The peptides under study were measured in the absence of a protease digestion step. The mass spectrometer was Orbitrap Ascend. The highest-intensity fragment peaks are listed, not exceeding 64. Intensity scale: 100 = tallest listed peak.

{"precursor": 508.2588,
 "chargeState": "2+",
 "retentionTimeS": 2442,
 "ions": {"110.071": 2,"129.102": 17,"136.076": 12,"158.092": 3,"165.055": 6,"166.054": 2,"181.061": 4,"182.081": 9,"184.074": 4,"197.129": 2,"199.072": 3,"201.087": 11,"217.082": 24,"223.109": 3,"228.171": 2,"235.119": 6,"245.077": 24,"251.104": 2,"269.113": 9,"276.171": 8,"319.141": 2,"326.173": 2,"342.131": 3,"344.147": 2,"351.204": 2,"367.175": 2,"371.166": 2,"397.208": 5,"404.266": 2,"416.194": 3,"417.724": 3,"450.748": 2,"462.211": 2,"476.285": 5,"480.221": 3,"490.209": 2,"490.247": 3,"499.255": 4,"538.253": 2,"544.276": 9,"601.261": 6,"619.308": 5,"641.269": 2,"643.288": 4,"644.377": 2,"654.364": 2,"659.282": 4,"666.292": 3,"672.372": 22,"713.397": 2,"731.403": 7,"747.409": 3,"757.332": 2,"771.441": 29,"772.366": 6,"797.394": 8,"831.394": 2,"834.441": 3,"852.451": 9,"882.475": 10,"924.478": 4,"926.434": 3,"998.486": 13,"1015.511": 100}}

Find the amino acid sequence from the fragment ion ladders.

Precursor m/z 508.2588, charge 2+, neutral mass 1014.503 Da.

y ions in order from the C-terminus, measured from water plus a proton (19.018):
y1 182.081: +163.063 = Y
y2 269.113: +87.032 = S
y3 397.208: +128.095 = K
y4 544.276: +147.068 = F
y5 672.372: +128.096 = K
y6 771.441: +99.069 = V
From the final y ion to the whole peptide (MH+): 244.07 = maybe D + E, or M(+15.99) + P; order not shown

b-ion ladder, read starting at the N-terminus, from a single proton (1.007):
b2 245.077: +244.070 = maybe D + E, or M(+15.99) + P; order not shown
b3 344.147: +99.070 = V
b5 619.308: +275.161 = maybe F + K; order not shown
b6 747.409: +128.101 = K
b7 834.441: +87.032 = S
MH+ - H2O - last b ion: 163.06 = Y

These steps get as far as [gap 244.070]VKFKSY, leaving the gaps open.

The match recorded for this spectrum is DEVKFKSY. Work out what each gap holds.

244.070: DE, 244.070 by calculation
Peptide mass: 1014.502 Da (calculated).

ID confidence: very strong, 99%
Interpreted peaks:
- imm(Y), 136.076
- y1, 182.081
- a2, 217.082
- b2, 245.077
- y2-H2O, 251.104
- y2, 269.113
- b3, 344.147
- y3, 397.208
- int KFK, 404.266
- b7^2, 417.724
- y7^2, 450.748
- p-H2O^2, 499.255
- y4, 544.276
- b5, 619.308
- y5-H2O, 654.364
- y5, 672.372
- b6, 747.409
- y6, 771.441
- b7, 834.441
- y7-H2O, 882.475
- p, 1015.511